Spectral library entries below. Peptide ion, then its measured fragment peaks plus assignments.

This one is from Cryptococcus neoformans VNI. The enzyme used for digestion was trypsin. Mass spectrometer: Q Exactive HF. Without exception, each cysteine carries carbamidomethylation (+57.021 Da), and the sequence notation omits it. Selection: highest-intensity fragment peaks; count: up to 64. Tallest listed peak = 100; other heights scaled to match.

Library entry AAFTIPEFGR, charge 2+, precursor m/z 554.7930
(70.066, 1%) Imm-P
(72.081, 1%)
(86.097, 13%) Imm-L/I
(115.087, 7%) a_2
(120.081, 36%) Imm-F
(143.081, 10%) b_2
(175.119, 2%) y_1
(187.144, 3%) internal-TI-CO
(211.144, 2%) internal-IP
(215.139, 3%) internal-TI
(219.112, 1%) internal-AF
(221.128, 4%) internal-FT-CO
(231.112, 8%) internal-FT-H2O
(232.139, 1%) y_2
(245.128, 4%)
(249.123, 8%) internal-FT
(256.165, 2%)
(268.165, 2%)
(290.149, 8%) b_3
(302.149, 5%) internal-AFT-H2O
(316.201, 1%)
(320.160, 2%) internal-AFT
(339.202, 7%)
(344.196, 8%)
(346.174, 2%)
(347.172, 1%)
(357.213, 3%)
(358.212, 1%)
(359.696, 1%) y_6^2+
(363.202, 2%) a_4
(373.186, 35%) b_4-H2O
(379.208, 6%) y_3
(387.238, 1%)
(391.197, 13%) b_4
(415.233, 3%)
(433.244, 1%) internal-AFTI
(441.249, 3%)
(458.276, 4%)
(459.256, 2%) internal-FTIP
(474.749, 2%) y_8-H2O^2+
(476.286, 4%) a_5
(486.270, 13%) b_5-H2O
(504.281, 2%) b_5
(508.250, 2%) y_4
(588.278, 1%) y_5-NH3
(605.303, 100%) y_5
(718.386, 7%) y_6
(819.434, 6%) y_7
Confidence: 99%

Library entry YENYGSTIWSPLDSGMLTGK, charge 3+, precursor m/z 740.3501
(56.050, 5%)
(60.045, 8%) Imm-S
(70.066, 34%) Imm-P
(72.081, 26%)
(74.061, 4%) y_1^2+
(84.045, 4%) Imm-E-H2O
(86.097, 100%) Imm-L/I
(87.056, 4%) Imm-N
(101.071, 6%)
(102.055, 4%) Imm-E
(104.053, 6%) Imm-M
(120.081, 13%)
(129.102, 10%) y_1-H2O
(130.065, 28%)
(136.076, 26%) Imm-Y
(147.113, 6%) y_1
(157.097, 6%) internal-SP-CO
(159.092, 67%) Imm-W
(159.099, 4%)
(175.119, 3%)
(183.149, 11%) internal-PL-CO
(185.092, 3%) internal-SP
(185.165, 6%)
(186.124, 6%) y_2-H2O
(187.086, 11%)
(187.144, 4%) internal-TI-CO
(199.180, 3%)
(200.103, 5%)
(201.124, 3%) y_4-NH3^2+
(204.134, 12%) y_2
(211.144, 6%) internal-PL
(213.160, 3%)
(215.139, 4%) internal-TI
(226.118, 4%)
(229.118, 3%) internal-LD
(246.123, 3%) internal-WS-CO
(265.118, 8%) a_2
(274.119, 7%) internal-WS
(277.119, 3%)
(293.113, 12%) b_2
(299.063, 3%)
(305.181, 8%) y_3
(320.125, 3%)
(326.171, 6%) internal-PLD
(327.202, 3%)
(341.218, 4%)
(407.156, 7%) b_3
(413.204, 4%) internal-SPLD
(418.265, 3%) y_4
(421.770, 3%)
(440.286, 4%)
(454.301, 11%)
(509.765, 17%) y_10^2+
(519.234, 6%)
(542.223, 3%)
(553.283, 4%) y_11^2+
(553.370, 16%)
(606.328, 5%) y_6
(693.359, 6%) y_7
(712.932, 4%)
(730.912, 3%)
(808.384, 6%) y_8
(842.535, 3%)
(1018.537, 3%)
Confidence: 99%

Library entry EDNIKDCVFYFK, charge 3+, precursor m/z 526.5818
(55.055, 5%)
(69.070, 4%)
(70.066, 4%)
(72.081, 100%) Imm-V
(84.045, 17%) Imm-E-H2O
(84.081, 16%) Imm-K-NH3
(86.097, 97%) Imm-L/I
(87.056, 7%) Imm-N
(88.040, 4%) Imm-D
(102.055, 20%) a_1
(116.017, 14%)
(120.081, 51%) Imm-F
(129.102, 37%) y_1-H2O
(130.086, 10%) y_1-NH3
(133.043, 9%) Imm-C(cam)
(133.061, 3%)
(136.076, 13%) Imm-Y
(147.113, 25%) y_1
(173.129, 6%)
(181.061, 9%)
(199.071, 10%)
(199.181, 6%)
(200.139, 8%)
(201.123, 4%)
(217.082, 5%) a_2
(227.066, 15%) b_2-H2O
(230.076, 4%) internal-DN
(244.129, 3%) internal-KD
(245.076, 4%) b_2
(258.144, 3%)
(260.197, 2%)
(276.064, 3%) internal-DC
(276.170, 4%) y_2-H2O
(283.144, 8%) internal-FY-CO
(294.181, 33%) y_2
(296.087, 2%)
(302.659, 7%) y_4^2+
(311.138, 10%) internal-FY
(313.114, 2%)
(341.109, 21%) b_3-H2O
(376.164, 6%)
(391.161, 3%)
(404.159, 6%) internal-KDC
(409.172, 8%)
(426.198, 20%)
(454.192, 8%) b_4-H2O
(457.244, 27%) y_3
(475.233, 3%)
(503.227, 3%) internal-KDCV
(545.257, 3%) y_8-NH3^2+
(553.770, 18%) y_8^2+
(558.761, 3%)
(565.259, 3%)
(604.312, 63%) y_4
(610.312, 3%) y_9^2+
(615.305, 2%)
(667.335, 3%) y_10^2+
(689.891, 2%)
(697.312, 6%) b_6-H2O
(703.381, 7%) y_5
(714.339, 3%)
(724.323, 3%)
(732.905, 5%)
(857.342, 4%) b_7-H2O
Confidence: 99%

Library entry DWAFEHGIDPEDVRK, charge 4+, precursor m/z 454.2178
(70.066, 64%) Imm-P
(72.081, 26%) Imm-V
(84.045, 6%) Imm-E-H2O
(84.081, 13%) Imm-K-NH3
(86.097, 83%) Imm-L/I
(88.040, 26%) a_1
(101.071, 8%)
(102.055, 14%) Imm-E
(110.071, 22%) Imm-H
(120.081, 74%) Imm-F
(129.102, 20%) y_1-H2O
(130.065, 27%)
(130.086, 8%) y_1-NH3
(132.081, 28%)
(136.076, 42%)
(143.045, 34%)
(143.118, 35%) internal-GI-CO
(147.113, 26%) y_1
(159.092, 11%) Imm-W
(170.060, 8%)
(171.113, 17%) internal-GI
(172.108, 8%)
(183.149, 22%)
(187.087, 21%)
(187.107, 89%) internal-DV-CO
(191.118, 23%) internal-AF-CO
(199.086, 7%)
(199.108, 7%) internal-PE-CO
(200.139, 12%)
(201.645, 8%) y_3^2+
(211.144, 15%)
(215.102, 16%) internal-DV
(219.112, 14%) internal-AF
(227.102, 9%) internal-PE
(249.159, 36%)
(256.107, 9%)
(259.158, 5%) y_4^2+
(260.196, 11%)
(267.108, 5%) internal-EH
(274.118, 100%) a_2
(277.154, 10%)
(284.103, 22%) b_2-H2O
(302.113, 28%) b_2
(354.195, 7%)
(368.190, 9%)
(372.205, 91%) y_6^2+
(402.282, 17%) y_3
(423.198, 8%) internal-HGID
(437.236, 17%)
(504.919, 19%) y_13^3+
(517.309, 26%) y_4
(542.303, 8%)
(552.241, 6%)
(583.300, 8%) y_10^2+
(587.302, 13%)
(588.305, 20%)
(646.352, 8%) y_5
(680.396, 6%)
(690.363, 13%)
(691.366, 27%)
(699.309, 7%)
(735.371, 8%)
(743.404, 7%) y_6
(770.346, 18%)
Confidence: 99%

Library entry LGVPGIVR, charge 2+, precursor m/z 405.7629
(55.055, 4%)
(70.066, 16%) Imm-P
(72.081, 100%) Imm-V
(74.061, 1%)
(84.045, 5%)
(84.081, 4%)
(86.097, 50%) Imm-L/I
(87.056, 2%)
(101.071, 2%)
(102.055, 1%)
(110.071, 6%)
(115.087, 2%)
(120.081, 7%)
(129.102, 6%)
(130.086, 3%)
(136.076, 4%)
(143.118, 2%) a_2
(147.113, 5%)
(155.081, 2%) internal-PG
(157.133, 6%)
(159.092, 1%)
(167.093, 2%)
(171.113, 18%) b_2
(175.119, 6%) y_1
(183.149, 1%)
(185.128, 3%)
(187.144, 2%)
(199.180, 1%)
(201.123, 1%)
(212.600, 9%)
(215.139, 1%)
(225.159, 7%)
(235.107, 3%)
(242.186, 1%) a_3
(249.160, 1%)
(268.165, 1%) internal-PGI
(270.181, 8%) b_3
(271.176, 33%) y_5^2+
(272.171, 2%)
(274.188, 1%) y_2
(276.166, 3%)
(294.155, 1%)
(320.710, 2%) y_6^2+
(367.233, 1%) b_4
(385.255, 1%)
(444.292, 9%) y_4
(498.339, 1%)
(524.319, 1%) y_5-NH3
(541.345, 79%) y_5
(586.366, 1%)
(597.283, 1%)
(627.382, 4%)
(640.414, 2%) y_6
(697.435, 5%) y_7
Confidence: 99%